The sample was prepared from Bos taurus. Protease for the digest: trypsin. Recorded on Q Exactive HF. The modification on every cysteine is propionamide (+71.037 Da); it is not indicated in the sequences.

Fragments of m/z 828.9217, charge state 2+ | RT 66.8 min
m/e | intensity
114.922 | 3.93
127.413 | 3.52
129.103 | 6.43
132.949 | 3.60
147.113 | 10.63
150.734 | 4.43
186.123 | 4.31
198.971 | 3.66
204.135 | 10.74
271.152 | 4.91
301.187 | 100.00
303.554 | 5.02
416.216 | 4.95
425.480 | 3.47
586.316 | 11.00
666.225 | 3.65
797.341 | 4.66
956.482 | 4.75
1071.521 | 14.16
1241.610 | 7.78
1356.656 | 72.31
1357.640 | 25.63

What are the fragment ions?
y1-H2O: 129.103
y1: 147.113
y2-H2O: 186.123
y2: 204.135
b2: 271.152
y3: 301.187
y4: 416.216
y6: 586.316
b8: 956.482
b9: 1071.521
b11: 1241.610
b12: 1356.656

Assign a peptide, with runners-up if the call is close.
NRPTSITWDGLDPGK, probability 0.99

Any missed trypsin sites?
The peptide contains none.

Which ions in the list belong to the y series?
y1, y2, y3, y4 and y6.

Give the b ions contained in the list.
b2, b8, b9, b11 and b12.